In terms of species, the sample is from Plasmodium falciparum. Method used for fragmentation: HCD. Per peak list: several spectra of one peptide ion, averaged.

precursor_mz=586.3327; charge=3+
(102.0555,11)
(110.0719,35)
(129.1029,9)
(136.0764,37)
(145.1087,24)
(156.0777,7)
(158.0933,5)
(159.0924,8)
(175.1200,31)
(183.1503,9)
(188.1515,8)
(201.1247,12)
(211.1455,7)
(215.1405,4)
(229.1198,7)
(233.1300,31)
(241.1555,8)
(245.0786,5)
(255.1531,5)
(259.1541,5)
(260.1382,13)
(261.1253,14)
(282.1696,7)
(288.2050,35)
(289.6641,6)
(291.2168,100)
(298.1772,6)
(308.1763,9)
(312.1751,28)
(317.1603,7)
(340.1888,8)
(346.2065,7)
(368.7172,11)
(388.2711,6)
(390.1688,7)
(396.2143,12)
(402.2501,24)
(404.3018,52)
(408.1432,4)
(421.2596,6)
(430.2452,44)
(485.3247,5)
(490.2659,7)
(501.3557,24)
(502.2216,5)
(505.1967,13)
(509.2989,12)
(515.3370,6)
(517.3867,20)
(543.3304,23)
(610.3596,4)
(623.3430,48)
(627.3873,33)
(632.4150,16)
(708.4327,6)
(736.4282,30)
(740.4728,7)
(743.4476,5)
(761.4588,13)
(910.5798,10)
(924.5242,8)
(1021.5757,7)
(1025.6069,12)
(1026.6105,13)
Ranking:
1. (itraq4)-HNLNLPYEDLLK(itraq4), near certain
Matched intensity: 60% | Cleavages seen: 11 of 11 | Residues whose order the peaks leave open: none
Matched peaks:
(102.0555,11) immonium E
(110.0719,35) immonium H
(129.1029,9) n/a
(136.0764,37) immonium Y
(145.1087,24) whole tag
(156.0777,7) n/a
(158.0933,5) n/a
(159.0924,8) n/a
(175.1200,31) n/a
(183.1503,9) internal LP-CO
(188.1515,8) n/a
(201.1247,12) internal DL-CO
(211.1455,7) internal LP
(215.1405,4) n/a
(229.1198,7) internal DL
(233.1300,31) internal PY-CO
(241.1555,8) n/a
(245.0786,5) internal ED
(255.1531,5) b3++
(259.1541,5) n/a
(260.1382,13) n/a
(261.1253,14) internal PY
(282.1696,7) b1+
(288.2050,35) n/a
(289.6641,6) n/a
(291.2168,100) y1+
(298.1772,6) n/a
(308.1763,9) n/a
(312.1751,28) b4++
(317.1603,7) n/a
(340.1888,8) n/a
(346.2065,7) n/a
(368.7172,11) b5++
(388.2711,6) n/a
(390.1688,7) internal PYE
(396.2143,12) b2+
(402.2501,24) n/a
(404.3018,52) y2+
(408.1432,4) internal YED
(421.2596,6) n/a
(430.2452,44) n/a
(485.3247,5) n/a
(490.2659,7) b7-NH3++
(501.3557,24) n/a
(502.2216,5) n/a
(505.1967,13) internal PYED
(509.2989,12) b3+
(515.3370,6) n/a
(517.3867,20) y3+
(543.3304,23) n/a
(610.3596,4) n/a
(623.3430,48) b4+
(627.3873,33) n/a
(632.4150,16) y4+
(708.4327,6) a5+
(736.4282,30) b5+
(740.4728,7) n/a
(743.4476,5) y5-H2O+
(761.4588,13) y5+
(910.5798,10) n/a
(924.5242,8) y6+
(1021.5757,7) y7+
(1025.6069,12) n/a
(1026.6105,13) n/a